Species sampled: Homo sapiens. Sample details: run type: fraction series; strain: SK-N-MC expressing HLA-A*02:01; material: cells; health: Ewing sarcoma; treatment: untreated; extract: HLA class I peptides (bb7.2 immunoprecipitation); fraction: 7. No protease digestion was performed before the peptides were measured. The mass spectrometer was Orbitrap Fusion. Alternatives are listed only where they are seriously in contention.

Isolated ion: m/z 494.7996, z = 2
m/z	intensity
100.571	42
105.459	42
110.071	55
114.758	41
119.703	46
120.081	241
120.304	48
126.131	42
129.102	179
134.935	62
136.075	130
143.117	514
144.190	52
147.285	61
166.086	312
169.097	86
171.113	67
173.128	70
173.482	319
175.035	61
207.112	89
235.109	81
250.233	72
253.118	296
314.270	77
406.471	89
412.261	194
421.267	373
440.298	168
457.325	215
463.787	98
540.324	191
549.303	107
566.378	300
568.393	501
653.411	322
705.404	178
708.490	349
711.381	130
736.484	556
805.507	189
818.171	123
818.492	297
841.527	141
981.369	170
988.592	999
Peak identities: 120.081 immonium F | 143.117 a2 | 166.086 y1 | 169.097 int(PA) | 171.113 b2 | 235.109 y2-H2O | 253.118 y2 | 412.261 b8++ | 440.298 b4 | 549.303 y5 | 568.393 b5 | 705.404 y6 | 708.490 a7 | 736.484 b7 | 805.507 b8-H2O | 818.492 y7 | 988.592 prec
Candidate sequences:
1. GLIRKPASF [secure, 99%]
Precursor error: -1.9 ppm
Protein match: ATP-citrate synthase (ACLY, P53396)
Stretches of unproven order: G1-L2, P6-A7